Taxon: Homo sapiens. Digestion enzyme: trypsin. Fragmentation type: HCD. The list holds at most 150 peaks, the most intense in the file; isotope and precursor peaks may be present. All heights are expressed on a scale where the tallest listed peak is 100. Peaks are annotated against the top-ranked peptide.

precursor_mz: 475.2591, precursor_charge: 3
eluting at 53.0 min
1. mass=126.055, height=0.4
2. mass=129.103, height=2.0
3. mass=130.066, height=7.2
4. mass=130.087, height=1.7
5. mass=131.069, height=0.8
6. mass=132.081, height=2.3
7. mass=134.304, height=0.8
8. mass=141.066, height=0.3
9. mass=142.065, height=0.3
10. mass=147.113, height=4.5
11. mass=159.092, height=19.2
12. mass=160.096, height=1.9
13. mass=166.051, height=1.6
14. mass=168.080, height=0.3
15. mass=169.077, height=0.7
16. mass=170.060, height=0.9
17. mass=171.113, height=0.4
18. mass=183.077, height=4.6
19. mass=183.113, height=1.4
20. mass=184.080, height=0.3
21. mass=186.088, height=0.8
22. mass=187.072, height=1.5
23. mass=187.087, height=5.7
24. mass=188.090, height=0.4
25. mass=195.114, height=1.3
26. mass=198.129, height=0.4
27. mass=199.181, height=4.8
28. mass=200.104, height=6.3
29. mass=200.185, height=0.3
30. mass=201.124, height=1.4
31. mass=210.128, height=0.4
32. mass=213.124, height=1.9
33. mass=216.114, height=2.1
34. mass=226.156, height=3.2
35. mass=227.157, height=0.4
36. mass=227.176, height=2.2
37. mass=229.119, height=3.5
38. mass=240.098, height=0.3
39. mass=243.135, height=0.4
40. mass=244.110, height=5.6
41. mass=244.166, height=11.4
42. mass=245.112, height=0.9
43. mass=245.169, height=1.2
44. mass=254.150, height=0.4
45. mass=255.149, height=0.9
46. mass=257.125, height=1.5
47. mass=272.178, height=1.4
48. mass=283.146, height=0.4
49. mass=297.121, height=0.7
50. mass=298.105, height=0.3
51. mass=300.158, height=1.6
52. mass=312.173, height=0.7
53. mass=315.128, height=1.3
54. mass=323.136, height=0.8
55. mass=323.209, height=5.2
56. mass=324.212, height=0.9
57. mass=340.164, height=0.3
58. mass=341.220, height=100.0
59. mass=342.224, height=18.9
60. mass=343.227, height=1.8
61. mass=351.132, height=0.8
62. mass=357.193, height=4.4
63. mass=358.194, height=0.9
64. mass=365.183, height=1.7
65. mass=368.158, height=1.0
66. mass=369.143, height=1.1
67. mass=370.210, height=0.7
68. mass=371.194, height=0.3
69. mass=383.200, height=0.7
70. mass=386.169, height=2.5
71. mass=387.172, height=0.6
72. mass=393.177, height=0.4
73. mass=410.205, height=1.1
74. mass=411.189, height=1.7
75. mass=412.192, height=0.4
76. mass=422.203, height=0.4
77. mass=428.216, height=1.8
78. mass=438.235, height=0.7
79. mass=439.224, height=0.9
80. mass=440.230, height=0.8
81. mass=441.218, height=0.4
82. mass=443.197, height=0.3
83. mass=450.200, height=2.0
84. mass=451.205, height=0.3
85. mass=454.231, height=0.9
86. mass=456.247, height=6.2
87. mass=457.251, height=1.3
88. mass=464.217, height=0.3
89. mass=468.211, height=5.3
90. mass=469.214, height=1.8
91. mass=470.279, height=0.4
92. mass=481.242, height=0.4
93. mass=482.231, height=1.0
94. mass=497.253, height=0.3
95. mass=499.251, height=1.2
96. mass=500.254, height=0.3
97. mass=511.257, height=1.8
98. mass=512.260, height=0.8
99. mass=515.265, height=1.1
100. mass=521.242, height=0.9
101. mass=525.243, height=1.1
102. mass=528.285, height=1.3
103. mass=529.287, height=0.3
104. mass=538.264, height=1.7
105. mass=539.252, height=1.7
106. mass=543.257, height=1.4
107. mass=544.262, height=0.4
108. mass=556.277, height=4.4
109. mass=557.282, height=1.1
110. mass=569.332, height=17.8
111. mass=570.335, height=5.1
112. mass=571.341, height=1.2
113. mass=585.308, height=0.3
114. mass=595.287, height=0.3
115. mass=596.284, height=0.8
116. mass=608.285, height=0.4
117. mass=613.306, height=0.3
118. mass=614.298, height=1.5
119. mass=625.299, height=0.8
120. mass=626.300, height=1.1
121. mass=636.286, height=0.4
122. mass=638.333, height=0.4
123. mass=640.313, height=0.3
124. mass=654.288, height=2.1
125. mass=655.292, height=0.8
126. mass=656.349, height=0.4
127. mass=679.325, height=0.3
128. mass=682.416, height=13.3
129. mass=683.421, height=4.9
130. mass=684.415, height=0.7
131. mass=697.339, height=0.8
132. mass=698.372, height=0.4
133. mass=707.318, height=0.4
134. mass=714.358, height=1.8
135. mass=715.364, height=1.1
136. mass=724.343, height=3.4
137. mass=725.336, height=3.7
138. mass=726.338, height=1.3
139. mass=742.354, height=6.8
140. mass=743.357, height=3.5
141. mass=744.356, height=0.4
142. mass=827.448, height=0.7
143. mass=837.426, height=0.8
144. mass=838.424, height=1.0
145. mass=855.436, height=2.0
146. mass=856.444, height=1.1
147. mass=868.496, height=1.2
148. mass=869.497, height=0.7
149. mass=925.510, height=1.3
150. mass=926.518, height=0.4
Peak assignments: 147.113 (y1+) | 244.166 (y2+) | 341.220 (y3+) | 171.113 (y3++) | 456.247 (y4+) | 569.332 (y5+) | 682.416 (y6+) | 868.496 (y7+) | 925.510 (y8+) | 200.104 (b2+) | 257.125 (b3+) | 386.169 (b4+) | 499.251 (b5+) | 556.277 (b6+) | 742.354 (b7+) | 855.436 (b8+) | 129.103 (y1-H2O+) | 130.087 (y1-NH3+) | 226.156 (y2-H2O+) | 323.209 (y3-H2O+) | 438.235 (y4-H2O+) | 439.224 (y4-NH3+) | 183.077 (b2-NH3+) | 240.098 (b3-NH3+) | 368.158 (b4-H2O+) | 369.143 (b4-NH3+) | 481.242 (b5-H2O+) | 482.231 (b5-NH3+) | 538.264 (b6-H2O+) | 539.252 (b6-NH3+) | 724.343 (b7-H2O+) | 837.426 (b8-H2O+) | 714.358 (a7+) | 827.448 (a8+) | 186.088 (int(QG)) | 187.072 (int(GE)) | 195.114 (int(PP)) | 199.181 (int(LL-CO)) | 201.124 (int(LD-CO)) | 216.114 (int(GW-CO)) | 227.176 (int(LL)) | 229.119 (int(LD)) | 243.135 (int(EL)) | 244.110 (int(GW)) | 300.158 (int(GEL)) | 357.193 (int(LGW)) | 428.216 (int(QGEL)) | 470.279 (int(LGWL)) | 528.285 (int(WLLD)) | 159.092 (W immonium) | 160.096 (W immonium 13C) | 184.080 (b2-NH3+ 13C) | 200.185 (int(LL-CO) 13C) | 227.157 (y2-H2O+ 13C) | 245.112 (int(GW) 13C) | 245.169 (y2+ 13C) | 324.212 (y3-H2O+ 13C) | 342.224 (y3+ 13C) | 343.227 (y3+ 13C2) | 358.194 (int(LGW) 13C) | 387.172 (b4+ 13C) | 457.251 (y4+ 13C) | 500.254 (b5+ 13C) | 529.287 (int(WLLD) 13C) | 557.282 (b6+ 13C) | 570.335 (y5+ 13C) | 571.341 (y5+ 13C2) | 683.421 (y6+ 13C) | 715.364 (a7+ 13C) | 743.357 (b7+ 13C) | 744.356 (b7+ 13C2) | 856.444 (b8+ 13C) | 869.497 (y7+ 13C) | 926.518 (y8+ 13C)
Sequence: AQGELGWLLDPPK
Estimated confidence: confident
Also possible: -
Mods: none
Molecular formula: C66H102N16O19
Intensity explained: 80%
Precursor neutral mass: 1422.755 Da